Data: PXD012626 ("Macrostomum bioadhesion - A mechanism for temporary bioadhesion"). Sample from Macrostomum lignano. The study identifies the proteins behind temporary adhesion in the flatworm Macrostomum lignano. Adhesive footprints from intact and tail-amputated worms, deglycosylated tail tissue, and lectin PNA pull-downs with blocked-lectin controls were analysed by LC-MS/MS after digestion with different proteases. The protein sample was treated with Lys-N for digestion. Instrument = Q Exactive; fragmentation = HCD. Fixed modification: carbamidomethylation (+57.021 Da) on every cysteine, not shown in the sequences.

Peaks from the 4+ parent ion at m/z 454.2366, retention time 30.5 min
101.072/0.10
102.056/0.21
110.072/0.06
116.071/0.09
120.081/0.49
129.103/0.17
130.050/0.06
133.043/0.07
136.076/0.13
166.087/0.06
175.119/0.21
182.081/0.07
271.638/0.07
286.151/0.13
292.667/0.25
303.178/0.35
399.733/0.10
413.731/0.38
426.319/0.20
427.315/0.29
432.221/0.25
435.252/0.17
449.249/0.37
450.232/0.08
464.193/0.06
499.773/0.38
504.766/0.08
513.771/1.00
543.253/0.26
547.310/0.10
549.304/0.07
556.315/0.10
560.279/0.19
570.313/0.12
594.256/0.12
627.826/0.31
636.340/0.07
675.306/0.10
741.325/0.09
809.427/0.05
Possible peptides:
  GRVRDLEAELDQEQR [0.99]
Mods: none
Chemical formula: C73H124N26O28
Monoisotopic mass: 1812.9078 Da
Mass error: +5.2 ppm
Explained intensity: 60%
Cleavages seen: 9 of 14
Neutral mass: 1812.917 Da
Specificity: one end was not made by the enzyme
Fragment annotation: y1 (175.119), y2 (303.178), y3 (432.221), y4 (560.279), y5 (675.306), b5++ (292.667), b7++ (413.731), b8++ (449.249), b9++ (513.771), b10++ (570.313), b11++ (627.826), y2-NH3 (286.151), y4-NH3 (543.253), y4-H2O++ (271.638), b7-NH3 (809.427), b9-H2O++ (504.766), Q immonium (101.072), E immonium (102.056)